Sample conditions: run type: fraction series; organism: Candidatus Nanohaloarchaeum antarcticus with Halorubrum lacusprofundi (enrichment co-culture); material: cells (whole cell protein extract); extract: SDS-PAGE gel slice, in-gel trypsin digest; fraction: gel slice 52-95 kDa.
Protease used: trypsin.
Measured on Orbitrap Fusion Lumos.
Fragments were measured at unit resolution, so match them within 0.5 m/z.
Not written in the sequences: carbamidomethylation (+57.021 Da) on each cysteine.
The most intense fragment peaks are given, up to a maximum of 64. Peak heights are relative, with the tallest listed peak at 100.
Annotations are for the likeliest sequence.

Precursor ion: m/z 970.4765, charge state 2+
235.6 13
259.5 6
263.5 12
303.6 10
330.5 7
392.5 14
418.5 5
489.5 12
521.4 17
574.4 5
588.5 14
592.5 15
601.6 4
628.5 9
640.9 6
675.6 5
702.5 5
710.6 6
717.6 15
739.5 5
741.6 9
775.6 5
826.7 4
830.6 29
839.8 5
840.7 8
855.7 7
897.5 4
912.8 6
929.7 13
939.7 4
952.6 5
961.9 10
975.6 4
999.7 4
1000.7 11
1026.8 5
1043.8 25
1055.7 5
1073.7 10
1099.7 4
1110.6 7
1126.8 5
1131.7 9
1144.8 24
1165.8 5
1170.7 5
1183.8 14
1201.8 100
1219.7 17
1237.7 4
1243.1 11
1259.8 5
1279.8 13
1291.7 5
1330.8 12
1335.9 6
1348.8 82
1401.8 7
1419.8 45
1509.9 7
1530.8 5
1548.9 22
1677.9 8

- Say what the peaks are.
  303.6 [y2], 418.5 [y3], 489.5 [y4], 588.5 [y5], 717.6 [y6], 830.6 [y7], 929.7 [y8], 1043.8 [y9], 1144.8 [y10], 1201.8 [y11], 601.6 [y11++], 1348.8 [y12], 1419.8 [y13], 710.6 [y13++], 1548.9 [y14], 1677.9 [y15], 839.8 [y15++], 392.5 [b3], 521.4 [b4], 592.5 [b5], 739.5 [b6], 897.5 [b8], 1110.6 [b10], 912.8 [y8-NH3], 1026.8 [y9-NH3], 1126.8 [y10-H2O], 1183.8 [y11-H2O], 1330.8 [y12-H2O], 574.4 [b5-H2O], 1335.9 [b12-NH3], 961.9 [prec-H2O++]

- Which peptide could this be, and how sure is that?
  * DFEEAFGTNVLEVADRK - 99%

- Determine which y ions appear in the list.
  y2, y3, y4, y5, y6, y7, y8, y9, y10, y11, y12, y13, y14 and y15.

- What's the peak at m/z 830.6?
  The peak at m/z 830.6 belongs to y7, i.e. the last 7 residues (LEVADRK), charge 1+.

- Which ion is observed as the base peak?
  m/z 1201.8 corresponds to y11, i.e. the last 11 residues (GTNVLEVADRK), charge 1+.

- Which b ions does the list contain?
  b3, b4, b5, b6, b8 and b10.